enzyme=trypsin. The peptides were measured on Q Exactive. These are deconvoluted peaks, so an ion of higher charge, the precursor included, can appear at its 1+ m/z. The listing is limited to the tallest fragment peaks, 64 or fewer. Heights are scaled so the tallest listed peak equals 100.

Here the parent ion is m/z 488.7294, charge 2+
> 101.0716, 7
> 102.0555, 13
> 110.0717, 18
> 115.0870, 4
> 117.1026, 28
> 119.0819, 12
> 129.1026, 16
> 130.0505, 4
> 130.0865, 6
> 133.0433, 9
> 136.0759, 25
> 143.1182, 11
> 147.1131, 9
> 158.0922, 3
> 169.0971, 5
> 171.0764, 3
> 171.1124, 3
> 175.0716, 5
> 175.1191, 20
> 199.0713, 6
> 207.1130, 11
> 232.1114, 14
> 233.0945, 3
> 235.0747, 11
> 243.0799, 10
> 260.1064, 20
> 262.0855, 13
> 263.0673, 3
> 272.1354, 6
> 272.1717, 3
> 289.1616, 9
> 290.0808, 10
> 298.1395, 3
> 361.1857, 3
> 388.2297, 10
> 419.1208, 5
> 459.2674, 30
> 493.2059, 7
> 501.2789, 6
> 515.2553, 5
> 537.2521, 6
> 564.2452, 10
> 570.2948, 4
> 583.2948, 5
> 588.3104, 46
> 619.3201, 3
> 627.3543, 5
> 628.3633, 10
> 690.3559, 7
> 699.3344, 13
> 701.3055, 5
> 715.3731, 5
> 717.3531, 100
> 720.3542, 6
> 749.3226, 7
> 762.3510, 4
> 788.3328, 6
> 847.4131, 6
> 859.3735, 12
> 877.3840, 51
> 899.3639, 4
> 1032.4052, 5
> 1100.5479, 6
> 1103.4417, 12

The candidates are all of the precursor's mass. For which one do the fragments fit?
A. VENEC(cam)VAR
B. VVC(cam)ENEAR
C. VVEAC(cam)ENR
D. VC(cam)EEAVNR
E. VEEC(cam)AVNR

Answer: D
Matched b and y ions: 2 for A, 2 for B, 3 for C, 8 for D and 5 for E.

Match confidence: secure
Assignments: 717.3531 -> y6 | 877.3840 -> y7 | 588.3104 -> y5 | 459.2674 -> y4 | 260.1064 -> b2 | 175.1191 -> y1 | 232.1114 -> a2 | 102.0555 -> imm E | 262.0855 -> internal C(cam)E-CO | 859.3735 -> y7-H2O | 143.1182 -> internal AV-CO | 388.2297 -> y3 | 290.0808 -> internal C(cam)E | 133.0433 -> imm C(cam) | 289.1616 -> y2 | 272.1354 -> y2-NH3 | 419.1208 -> internal C(cam)EE | 570.2948 -> y5-H2O | 158.0922 -> y1-NH3 | 171.1124 -> internal AV